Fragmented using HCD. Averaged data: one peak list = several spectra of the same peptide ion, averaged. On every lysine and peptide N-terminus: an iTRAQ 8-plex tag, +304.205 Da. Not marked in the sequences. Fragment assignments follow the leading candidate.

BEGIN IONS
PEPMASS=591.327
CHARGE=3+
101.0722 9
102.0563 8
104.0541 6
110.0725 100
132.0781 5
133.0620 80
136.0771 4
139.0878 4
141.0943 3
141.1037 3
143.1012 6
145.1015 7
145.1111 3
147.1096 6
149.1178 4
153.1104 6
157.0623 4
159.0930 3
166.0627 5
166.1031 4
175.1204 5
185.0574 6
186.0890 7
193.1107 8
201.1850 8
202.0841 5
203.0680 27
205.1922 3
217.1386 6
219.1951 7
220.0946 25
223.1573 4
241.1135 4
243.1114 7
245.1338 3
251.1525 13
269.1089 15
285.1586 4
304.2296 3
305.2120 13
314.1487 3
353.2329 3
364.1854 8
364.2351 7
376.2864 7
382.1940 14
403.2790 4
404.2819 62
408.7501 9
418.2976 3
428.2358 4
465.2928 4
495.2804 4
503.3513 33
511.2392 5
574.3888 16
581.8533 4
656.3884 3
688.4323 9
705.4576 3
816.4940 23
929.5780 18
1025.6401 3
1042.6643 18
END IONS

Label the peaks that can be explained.
133.06 y1+, 220.09 y2+, 404.28 b1+, 503.35 b2+, 574.39 b3+, 688.43 b4+, 816.49 b5+, 929.58 b6+, 1042.66 b7+, 202.08 y2-H2O+, 203.07 y2-NH3+, 1025.64 b7-NH3+, 581.85 b8-NH3++, 376.29 a1+, 186.09 internal AN, 217.14 internal ML-CO, 223.16 internal IH-CO, 241.11 internal HM-CO, 243.11 internal NQ, 245.13 internal ML, 251.15 internal IH, 269.11 internal HM, 285.16 internal VAN, 314.15 internal ANQ, 364.24 internal IIH, 382.19 internal IHM, 495.28 internal IIHM, 511.24 internal HMLE, 101.07 imm(Q), 102.06 imm(E), 104.05 imm(M), 110.07 imm(H), 305.21 cleaved tag

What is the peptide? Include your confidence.
VVANQIIHMLESN
Reliability: 0.99

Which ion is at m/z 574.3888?
Ion: b3+. m/z: 574.3888. Corresponds to the first 3 residues (VVA), charge 1+.